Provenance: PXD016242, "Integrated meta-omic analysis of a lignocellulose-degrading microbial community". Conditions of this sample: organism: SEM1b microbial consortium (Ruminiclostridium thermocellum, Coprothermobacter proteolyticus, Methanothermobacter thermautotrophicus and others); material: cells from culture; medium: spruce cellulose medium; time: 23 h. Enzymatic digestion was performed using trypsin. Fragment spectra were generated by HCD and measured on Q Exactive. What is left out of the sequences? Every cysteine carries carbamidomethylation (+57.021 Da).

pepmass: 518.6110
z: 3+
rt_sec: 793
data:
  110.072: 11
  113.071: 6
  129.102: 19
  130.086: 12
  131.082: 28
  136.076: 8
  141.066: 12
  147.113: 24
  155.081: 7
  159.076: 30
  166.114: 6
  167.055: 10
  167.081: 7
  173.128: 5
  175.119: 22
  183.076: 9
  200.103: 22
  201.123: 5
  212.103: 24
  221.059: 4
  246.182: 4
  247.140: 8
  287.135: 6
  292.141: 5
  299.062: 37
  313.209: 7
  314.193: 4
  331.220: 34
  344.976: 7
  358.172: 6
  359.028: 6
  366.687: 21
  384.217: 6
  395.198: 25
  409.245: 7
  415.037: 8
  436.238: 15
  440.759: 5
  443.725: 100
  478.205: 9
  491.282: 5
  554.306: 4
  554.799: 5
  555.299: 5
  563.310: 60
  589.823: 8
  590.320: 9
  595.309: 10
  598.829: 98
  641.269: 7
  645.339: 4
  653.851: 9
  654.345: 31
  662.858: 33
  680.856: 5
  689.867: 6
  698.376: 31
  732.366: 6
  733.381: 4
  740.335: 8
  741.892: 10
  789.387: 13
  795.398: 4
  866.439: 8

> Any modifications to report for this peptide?
No, nothing to report.

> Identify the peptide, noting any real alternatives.
ASAQASGTIALHDRR
Confidence: firm

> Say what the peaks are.
110.072 immonium H, 131.082 a2, 141.066 b2-H2O, 159.076 b2, 166.114 y2 2+, 175.119 y1, 200.103 int. AQ, 212.103 b3-H2O, 287.135 int. SAQ, 313.209 y2-H2O, 314.193 y2-NH3, 331.220 y2, 358.172 b4, 384.217 y6 2+, 440.759 y7 2+, 491.282 y8 2+, 554.306 y10-H2O 2+, 563.310 y10 2+, 589.823 y11-H2O 2+, 590.320 y11-NH3 2+, 598.829 y11 2+, 653.851 y12-H2O 2+, 654.345 y12-NH3 2+, 662.858 y12 2+, 689.867 y13-NH3 2+, 698.376 y13 2+, 733.381 y14-NH3 2+, 741.892 y14 2+